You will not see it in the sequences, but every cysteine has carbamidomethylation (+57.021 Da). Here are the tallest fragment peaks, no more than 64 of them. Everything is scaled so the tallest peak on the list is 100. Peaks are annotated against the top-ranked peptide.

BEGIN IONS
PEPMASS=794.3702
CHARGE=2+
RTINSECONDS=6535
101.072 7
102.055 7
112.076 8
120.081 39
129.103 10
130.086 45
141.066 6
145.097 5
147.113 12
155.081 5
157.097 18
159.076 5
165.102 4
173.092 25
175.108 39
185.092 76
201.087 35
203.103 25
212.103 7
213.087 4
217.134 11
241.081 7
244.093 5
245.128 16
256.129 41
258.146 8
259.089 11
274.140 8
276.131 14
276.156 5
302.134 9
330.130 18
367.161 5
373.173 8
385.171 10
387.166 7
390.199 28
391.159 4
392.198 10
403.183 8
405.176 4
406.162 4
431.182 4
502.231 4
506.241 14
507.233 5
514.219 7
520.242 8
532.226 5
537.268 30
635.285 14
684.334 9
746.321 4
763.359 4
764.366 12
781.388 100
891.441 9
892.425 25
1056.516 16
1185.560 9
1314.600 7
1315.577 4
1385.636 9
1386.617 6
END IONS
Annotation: 147.113 y1 +K | 276.156 y2 +E | 390.199 y3 +N | 537.268 y4 +F | 684.334 y5 +F | 781.388 y6 +P | 1056.516 y8 +FQ | 1185.560 y9 +E | 1314.600 y10 +E | 1385.636 y11 +A | 203.103 b2 +TT | 274.140 b3 +A | 403.183 b4 +E | 532.226 b5 +E | 129.103 y1-H2O | 130.086 y1-NH3 | 258.146 y2-H2O | 373.173 y3-NH3 | 520.242 y4-NH3 | 764.366 y6-NH3 | 891.441 y7-H2O | 892.425 y7-NH3 | 185.092 b2-H2O | 256.129 b3-H2O | 385.171 b4-H2O | 514.219 b5-H2O | 175.108 a2 | 145.097 internal TA-CO | 155.081 internal TA-H2O | 173.092 internal TA | 201.087 internal AE | 217.134 internal PF-CO | 244.093 internal NE | 245.128 internal PF | 302.134 internal TAE | 330.130 internal AEE | 387.166 internal EFQ-H2O | 391.159 internal FNE | 392.198 internal PFF | 405.176 internal EFQ | 406.162 internal EEF | 502.231 internal EFQP | 506.241 internal PFFN | 635.285 internal PFFNE | 101.072 immonium Q | 102.055 immonium E | 120.081 immonium F
Peptide candidates:
#1 TTAEEFQPFFNEK, probability 99%
Elemental formula: C73H102N16O24
Calculated monoisotopic mass: 1586.7253 Da
Precursor mass error: +0.4 ppm
Intensity explained: 87%
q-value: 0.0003
Taxon: Canis lupus
Measured neutral mass: 1586.726 Da
Residues whose order the peaks leave open: F6-Q7

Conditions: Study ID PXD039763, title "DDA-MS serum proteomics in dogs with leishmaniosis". In terms of species, the sample is from Canis lupus familiaris. Sample details: material: serum; extract: SCX elution 100 mM NH4HCO3. Protease for the digest: trypsin. Instrument | Q Exactive.